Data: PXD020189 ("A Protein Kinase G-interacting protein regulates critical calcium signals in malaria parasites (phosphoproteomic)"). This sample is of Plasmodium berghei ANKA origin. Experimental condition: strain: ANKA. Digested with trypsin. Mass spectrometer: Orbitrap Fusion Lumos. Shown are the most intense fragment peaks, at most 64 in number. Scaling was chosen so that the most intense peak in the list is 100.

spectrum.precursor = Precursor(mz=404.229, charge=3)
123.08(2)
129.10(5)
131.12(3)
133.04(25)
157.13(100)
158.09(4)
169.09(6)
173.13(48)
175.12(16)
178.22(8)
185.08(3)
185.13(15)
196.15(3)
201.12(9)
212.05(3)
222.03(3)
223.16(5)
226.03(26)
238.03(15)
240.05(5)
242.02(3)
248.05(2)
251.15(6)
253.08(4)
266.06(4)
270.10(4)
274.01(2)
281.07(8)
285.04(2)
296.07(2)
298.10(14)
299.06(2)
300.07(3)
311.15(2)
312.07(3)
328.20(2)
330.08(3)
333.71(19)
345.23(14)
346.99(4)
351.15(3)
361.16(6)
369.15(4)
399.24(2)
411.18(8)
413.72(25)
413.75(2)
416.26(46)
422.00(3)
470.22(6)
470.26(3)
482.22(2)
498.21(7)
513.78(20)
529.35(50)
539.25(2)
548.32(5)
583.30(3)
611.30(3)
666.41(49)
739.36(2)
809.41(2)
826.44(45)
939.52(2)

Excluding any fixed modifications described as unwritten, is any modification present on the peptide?
Yes, this peptide carries carbamidomethylation on C5.

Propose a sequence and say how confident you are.
AISLC[Carbamidomethyl]HLAGIR
Assignment confidence: confident

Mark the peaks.
133.04 imm(C(cam))
157.13 a2
158.09 y1-NH3
173.13 internal IS-CO
175.12 y1
185.13 b2
201.12 internal IS
223.16 internal HL-CO
251.15 internal HL
270.10 internal C[Carbamidomethyl]H-CO
298.10 internal C[Carbamidomethyl]H
328.20 y3-NH3
333.71 y6^2
345.23 y3
361.16 internal SLC[Carbamidomethyl]
399.24 y4-NH3
411.18 internal LC[Carbamidomethyl]H
413.72 y7^2
416.26 y4
470.26 y8^2
482.22 internal C[Carbamidomethyl]HLA
498.21 internal SLC[Carbamidomethyl]H
513.78 y9^2
529.35 y5
666.41 y6
809.41 y7-NH3
826.44 y7
939.52 y8

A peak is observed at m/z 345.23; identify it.
The identity of the m/z 345.23 peak is y3: the last 3 residues (GIR), charge 1+.

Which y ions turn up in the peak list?
y1, y3, y4, y5, y6, y7, y8 and y9.